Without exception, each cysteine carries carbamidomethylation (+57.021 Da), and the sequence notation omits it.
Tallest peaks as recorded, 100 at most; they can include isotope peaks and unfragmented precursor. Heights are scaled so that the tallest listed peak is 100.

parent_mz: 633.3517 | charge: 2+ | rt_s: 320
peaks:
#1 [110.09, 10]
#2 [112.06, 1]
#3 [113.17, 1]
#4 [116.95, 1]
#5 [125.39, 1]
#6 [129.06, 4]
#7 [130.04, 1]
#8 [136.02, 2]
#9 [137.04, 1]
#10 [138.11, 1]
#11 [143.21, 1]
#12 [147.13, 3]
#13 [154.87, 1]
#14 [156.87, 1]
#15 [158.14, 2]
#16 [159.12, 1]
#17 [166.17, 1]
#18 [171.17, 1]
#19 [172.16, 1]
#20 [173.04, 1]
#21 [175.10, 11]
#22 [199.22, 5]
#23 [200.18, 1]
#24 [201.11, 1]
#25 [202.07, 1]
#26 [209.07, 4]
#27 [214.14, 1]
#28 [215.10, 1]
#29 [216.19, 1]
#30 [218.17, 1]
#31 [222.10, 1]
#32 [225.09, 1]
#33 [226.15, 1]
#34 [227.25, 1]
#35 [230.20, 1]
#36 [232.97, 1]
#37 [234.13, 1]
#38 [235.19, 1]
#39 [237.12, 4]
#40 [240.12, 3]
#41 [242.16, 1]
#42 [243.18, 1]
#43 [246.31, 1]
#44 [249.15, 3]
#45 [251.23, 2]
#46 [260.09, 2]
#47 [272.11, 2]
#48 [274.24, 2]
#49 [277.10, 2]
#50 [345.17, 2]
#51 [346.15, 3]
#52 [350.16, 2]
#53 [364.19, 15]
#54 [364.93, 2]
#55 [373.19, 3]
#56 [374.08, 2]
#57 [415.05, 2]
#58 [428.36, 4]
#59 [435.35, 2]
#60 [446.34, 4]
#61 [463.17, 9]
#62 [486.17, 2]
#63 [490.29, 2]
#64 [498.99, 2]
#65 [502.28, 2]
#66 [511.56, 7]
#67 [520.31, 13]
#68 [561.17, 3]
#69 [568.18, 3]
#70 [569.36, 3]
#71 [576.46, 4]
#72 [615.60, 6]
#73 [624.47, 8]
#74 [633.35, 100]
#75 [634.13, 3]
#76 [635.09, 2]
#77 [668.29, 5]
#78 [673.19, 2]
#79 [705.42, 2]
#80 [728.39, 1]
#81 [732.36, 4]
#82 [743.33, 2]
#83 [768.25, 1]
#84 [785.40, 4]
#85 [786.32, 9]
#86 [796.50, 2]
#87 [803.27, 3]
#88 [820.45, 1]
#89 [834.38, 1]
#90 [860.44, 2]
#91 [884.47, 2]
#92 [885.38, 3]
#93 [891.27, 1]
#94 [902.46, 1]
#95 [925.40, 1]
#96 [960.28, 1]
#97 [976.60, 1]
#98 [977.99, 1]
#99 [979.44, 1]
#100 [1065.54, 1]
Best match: LLHVIEDRDR
ID confidence: 99%
Modified residues: none; Formula: C54H92N18O17; Calculated mass: 1264.6888 Da; Precursor error: +0.1 ppm; Bond coverage: 8 of 9; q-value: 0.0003
Peak annotations:
* 110.09 = Imm-H
* 158.14 = y1-NH3
* 175.10 = y1
* 199.22 = a2
* 209.07 = b2-H2O
* 272.11 = y2-H2O
* 346.15 = b3-H2O
* 364.19 = b3
* 435.35 = a4
* 446.34 = y3
* 463.17 = b4
* 520.31 = y8^2
* 561.17 = y4
* 576.46 = b5
* 624.47 = precursor-H2O^2
* 705.42 = b6
* 785.40 = y6-H2O
* 803.27 = y6
* 820.45 = b7
* 884.47 = y7-H2O
* 885.38 = y7-NH3
* 902.46 = y7
* 976.60 = b8

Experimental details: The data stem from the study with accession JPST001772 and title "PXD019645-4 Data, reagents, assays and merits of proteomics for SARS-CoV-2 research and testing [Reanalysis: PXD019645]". Proteolysis: trypsin. Instrument for these spectra: Orbitrap Fusion Lumos. Fragment m/z values are accurate only to about 0.5.